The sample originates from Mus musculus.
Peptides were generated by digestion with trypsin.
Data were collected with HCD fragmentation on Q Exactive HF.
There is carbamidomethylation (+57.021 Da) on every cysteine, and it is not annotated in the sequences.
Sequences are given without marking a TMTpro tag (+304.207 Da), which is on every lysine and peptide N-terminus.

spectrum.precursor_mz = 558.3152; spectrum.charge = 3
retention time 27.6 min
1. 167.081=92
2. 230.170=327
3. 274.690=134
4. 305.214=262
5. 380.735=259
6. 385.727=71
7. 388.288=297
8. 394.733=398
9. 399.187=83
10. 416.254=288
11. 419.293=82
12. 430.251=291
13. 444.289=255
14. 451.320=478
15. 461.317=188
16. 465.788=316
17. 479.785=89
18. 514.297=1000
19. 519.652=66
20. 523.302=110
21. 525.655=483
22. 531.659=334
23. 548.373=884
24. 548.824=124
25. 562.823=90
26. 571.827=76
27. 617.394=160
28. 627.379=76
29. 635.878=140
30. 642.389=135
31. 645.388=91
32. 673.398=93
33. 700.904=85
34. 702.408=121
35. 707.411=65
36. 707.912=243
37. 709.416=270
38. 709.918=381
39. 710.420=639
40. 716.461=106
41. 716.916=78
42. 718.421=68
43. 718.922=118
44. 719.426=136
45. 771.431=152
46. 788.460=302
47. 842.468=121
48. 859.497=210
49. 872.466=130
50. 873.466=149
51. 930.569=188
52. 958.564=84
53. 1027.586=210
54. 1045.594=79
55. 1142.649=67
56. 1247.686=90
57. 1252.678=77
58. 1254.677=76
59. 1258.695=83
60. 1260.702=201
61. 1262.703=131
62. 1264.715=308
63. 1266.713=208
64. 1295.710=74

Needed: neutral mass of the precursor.
Take the m/z, subtract 1.00728, multiply what remains by 3, and you get 1671.924 Da.

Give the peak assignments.
451.320 → y1
548.373 → y2
274.690 → y2(2+)
461.317 → b1
788.460 → b4
394.733 → b4(2+)
859.497 → b5
430.251 → b5(2+)
958.564 → b6
479.785 → b6(2+)
617.394 → y3-98
716.461 → y4-98
642.389 → b3-17
771.431 → b4-17
385.727 → b4-18(2+)
842.468 → b5-17
1027.586 → b7-98
514.297 → b7-98(2+)
562.823 → b8-98(2+)
930.569 → a6
525.655 → p-98(3+)
399.187 → internal-PTEA
305.214 → tag ion

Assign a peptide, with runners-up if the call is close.
RPTEAVS(+79.97)PK, probability 99%

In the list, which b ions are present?
b1, b4, b5 and b6.

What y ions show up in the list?
y1 and y2.

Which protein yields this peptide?
Serine and arginine-rich splicing factor 11 (Srsf11, E9Q6E5), residues 471 to 479.

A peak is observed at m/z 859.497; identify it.
Peak m/z 859.497 -> b5: the first 5 residues (RPTEA), charge 1+.